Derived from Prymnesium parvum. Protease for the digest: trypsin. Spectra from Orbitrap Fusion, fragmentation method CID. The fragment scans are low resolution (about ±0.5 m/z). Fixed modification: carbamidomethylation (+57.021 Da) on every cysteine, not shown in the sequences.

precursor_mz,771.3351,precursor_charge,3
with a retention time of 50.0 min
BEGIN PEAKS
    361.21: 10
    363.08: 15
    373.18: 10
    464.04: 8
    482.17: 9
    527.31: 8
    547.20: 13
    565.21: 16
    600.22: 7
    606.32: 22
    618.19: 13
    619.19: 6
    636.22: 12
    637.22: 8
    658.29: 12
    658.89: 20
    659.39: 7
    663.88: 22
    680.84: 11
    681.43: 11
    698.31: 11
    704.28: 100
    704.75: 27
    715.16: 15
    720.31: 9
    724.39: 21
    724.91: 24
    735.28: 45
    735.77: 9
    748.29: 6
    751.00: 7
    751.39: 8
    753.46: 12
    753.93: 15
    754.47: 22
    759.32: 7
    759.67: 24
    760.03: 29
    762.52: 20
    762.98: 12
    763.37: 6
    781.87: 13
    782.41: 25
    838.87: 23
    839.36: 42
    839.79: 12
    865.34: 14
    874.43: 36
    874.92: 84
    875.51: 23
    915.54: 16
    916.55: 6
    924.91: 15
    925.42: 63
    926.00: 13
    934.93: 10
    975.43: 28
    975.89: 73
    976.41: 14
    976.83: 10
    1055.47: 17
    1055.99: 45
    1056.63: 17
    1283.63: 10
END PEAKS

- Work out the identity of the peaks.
    361.21 y3+
  720.31 y6+
  680.84 y12++
  724.39 y13++
  781.87 y14++
  839.36 y15++
  874.43 y16++
  925.42 y17++
  975.89 y18++
  1055.47 y19++
  704.28 y19+++
  363.08 b3+
  464.04 b4+
  565.21 b5+
  636.22 b6+
  865.34 b8+
  606.32 y5-NH3+
  547.20 b5-H2O+
  618.19 b6-H2O+
  619.19 b6-H2O+ M+1

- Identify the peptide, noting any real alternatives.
  AMCTTANDSPQTASRPFDADR (prob. 0.99)

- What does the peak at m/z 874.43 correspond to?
  The identity of the m/z 874.43 peak is y16++: the last 16 residues (ANDSPQTASRPFDADR), charge 2+.

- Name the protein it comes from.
  3-oxoacyl-[acyl-carrier-protein] synthase (AB1Y20_002784, A0AB34JAJ5), residues 254 to 274.

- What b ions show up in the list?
  b3, b4, b5, b6 and b8.